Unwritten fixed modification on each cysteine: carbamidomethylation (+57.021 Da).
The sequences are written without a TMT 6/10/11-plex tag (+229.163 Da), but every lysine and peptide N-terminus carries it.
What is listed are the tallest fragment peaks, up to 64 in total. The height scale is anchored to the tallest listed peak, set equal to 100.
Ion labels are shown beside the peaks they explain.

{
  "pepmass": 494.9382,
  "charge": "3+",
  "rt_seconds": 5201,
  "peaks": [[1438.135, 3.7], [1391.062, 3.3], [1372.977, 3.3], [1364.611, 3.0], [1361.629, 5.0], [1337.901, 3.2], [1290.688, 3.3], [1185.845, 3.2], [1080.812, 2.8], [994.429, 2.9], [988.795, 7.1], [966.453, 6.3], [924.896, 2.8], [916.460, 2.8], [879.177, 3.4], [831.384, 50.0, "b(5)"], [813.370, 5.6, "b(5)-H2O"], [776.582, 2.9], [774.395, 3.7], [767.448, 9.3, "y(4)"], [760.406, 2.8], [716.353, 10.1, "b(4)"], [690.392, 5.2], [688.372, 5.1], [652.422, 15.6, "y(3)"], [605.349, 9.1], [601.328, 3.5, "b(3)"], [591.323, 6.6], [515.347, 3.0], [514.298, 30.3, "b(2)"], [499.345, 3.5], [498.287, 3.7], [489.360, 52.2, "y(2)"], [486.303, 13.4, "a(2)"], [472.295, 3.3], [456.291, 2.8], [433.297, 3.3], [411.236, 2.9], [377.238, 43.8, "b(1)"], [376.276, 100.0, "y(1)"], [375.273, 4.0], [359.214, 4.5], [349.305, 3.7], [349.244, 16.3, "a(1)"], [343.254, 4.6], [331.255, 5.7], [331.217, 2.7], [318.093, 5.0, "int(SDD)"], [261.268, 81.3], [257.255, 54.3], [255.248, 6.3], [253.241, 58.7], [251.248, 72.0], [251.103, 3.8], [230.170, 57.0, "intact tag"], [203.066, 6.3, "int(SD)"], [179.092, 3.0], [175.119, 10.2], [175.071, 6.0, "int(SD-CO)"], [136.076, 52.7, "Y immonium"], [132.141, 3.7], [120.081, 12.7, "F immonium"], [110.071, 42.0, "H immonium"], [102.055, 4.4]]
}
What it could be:
  FHSDDYIK (99%)
Modified residues: only the fixed ones
Chemical formula: C63[13C]8H105N13[15N]2O19
Calculated mass: 1481.7920 Da
Intensity explained: 55%
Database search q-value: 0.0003
Residues whose order the peaks leave open: none

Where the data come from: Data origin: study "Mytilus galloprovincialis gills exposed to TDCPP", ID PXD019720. The sample was taken from Mytilus galloprovincialis. Experimental condition: run type: fraction series; material: gills; mixed conditions: control, solvent control (acetone) and TDCPP 10 µg/L at 7 and 28 days; extract: high pH reversed-phase peptide fraction; fraction: fraction 4. Protease used: trypsin. MS/MS acquired on LTQ Orbitrap Elite.